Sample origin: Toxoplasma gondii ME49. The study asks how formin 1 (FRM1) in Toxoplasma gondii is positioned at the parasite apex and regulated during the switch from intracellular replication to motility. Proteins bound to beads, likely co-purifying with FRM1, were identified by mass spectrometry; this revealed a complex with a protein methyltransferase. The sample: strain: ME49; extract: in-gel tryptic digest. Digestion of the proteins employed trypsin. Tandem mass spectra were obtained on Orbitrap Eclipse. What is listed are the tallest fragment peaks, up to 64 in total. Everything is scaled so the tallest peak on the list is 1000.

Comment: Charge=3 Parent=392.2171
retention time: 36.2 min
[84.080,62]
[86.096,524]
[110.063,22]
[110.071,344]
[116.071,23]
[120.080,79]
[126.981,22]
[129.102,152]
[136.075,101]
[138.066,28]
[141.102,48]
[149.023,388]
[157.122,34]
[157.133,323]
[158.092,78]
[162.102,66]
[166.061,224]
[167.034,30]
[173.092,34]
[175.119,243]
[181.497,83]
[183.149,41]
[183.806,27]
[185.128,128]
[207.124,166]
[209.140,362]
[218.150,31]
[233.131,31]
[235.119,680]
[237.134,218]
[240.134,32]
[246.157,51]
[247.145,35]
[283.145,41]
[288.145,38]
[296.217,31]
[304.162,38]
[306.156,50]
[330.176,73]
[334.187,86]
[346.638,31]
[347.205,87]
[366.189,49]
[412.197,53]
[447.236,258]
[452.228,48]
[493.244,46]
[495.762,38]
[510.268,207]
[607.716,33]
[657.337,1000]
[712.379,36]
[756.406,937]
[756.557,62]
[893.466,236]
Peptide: LAPHVFYTAR [secure, 99%]
Modified residues: none
Formula: C56H83N15O13
Theoretical neutral mass: 1173.6295 Da
Precursor error: -0.0 ppm
Intensity explained: 78%
Cleavages seen: 8 of 9
Precursor neutral mass: 1173.629 Da
Residues the ladder does not order: L1-A2
Peak identities: 657.337 [y5] | 756.406 [y6] | 235.119 [int. PH] | 86.096 [immonium L/I] | 209.140 [int. HV-CO] | 110.071 [immonium H] | 157.133 [a2] | 447.236 [y7²⁺] | 175.119 [y1] | 893.466 [y7] | 237.134 [int. HV] | 510.268 [y4] | 207.124 [int. PH-CO] | 185.128 [b2] | 136.075 [immonium Y] | 347.205 [y3] | 334.187 [int. PHV] | 120.080 [immonium F] | 158.092 [y1-NH3] | 330.176 [y3-NH3] | 246.157 [y2] | 306.156 [int. APH] | 493.244 [y4-NH3] | 495.762 [y8²⁺] | 247.145 [int. VF] | 173.092 [int. TA]